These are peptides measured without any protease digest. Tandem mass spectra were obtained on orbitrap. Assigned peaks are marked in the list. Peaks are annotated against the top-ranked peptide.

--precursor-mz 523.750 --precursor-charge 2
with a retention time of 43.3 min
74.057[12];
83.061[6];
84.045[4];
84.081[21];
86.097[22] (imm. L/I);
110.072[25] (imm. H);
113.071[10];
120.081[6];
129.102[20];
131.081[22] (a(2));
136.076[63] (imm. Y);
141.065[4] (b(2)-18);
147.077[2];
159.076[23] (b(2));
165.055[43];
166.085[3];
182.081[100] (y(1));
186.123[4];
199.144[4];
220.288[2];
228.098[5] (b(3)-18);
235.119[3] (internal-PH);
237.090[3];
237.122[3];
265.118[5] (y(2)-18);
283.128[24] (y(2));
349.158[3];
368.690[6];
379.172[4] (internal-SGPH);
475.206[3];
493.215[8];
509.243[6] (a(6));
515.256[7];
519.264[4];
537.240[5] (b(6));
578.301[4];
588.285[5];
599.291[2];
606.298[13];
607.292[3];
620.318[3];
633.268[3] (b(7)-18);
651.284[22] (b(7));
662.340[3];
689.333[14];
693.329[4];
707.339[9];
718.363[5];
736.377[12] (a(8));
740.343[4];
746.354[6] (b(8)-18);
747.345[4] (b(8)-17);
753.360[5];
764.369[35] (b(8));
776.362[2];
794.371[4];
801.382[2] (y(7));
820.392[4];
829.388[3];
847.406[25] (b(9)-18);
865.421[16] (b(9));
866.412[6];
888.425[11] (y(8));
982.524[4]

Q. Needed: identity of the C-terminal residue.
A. Y (tyrosine).

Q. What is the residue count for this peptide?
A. It contains 10 residues.

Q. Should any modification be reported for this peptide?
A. No, there is none to report.

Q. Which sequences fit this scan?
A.
* ASSGPHNLTY 0.99

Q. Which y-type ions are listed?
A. y1, y2, y7 and y8.

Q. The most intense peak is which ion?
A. The annotation at m/z 182.081 is y(1), which stands for the last residue (Y), charge 1+.

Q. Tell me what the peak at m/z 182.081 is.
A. m/z 182.081 is labelled y(1), which refers to the last residue (Y), charge 1+.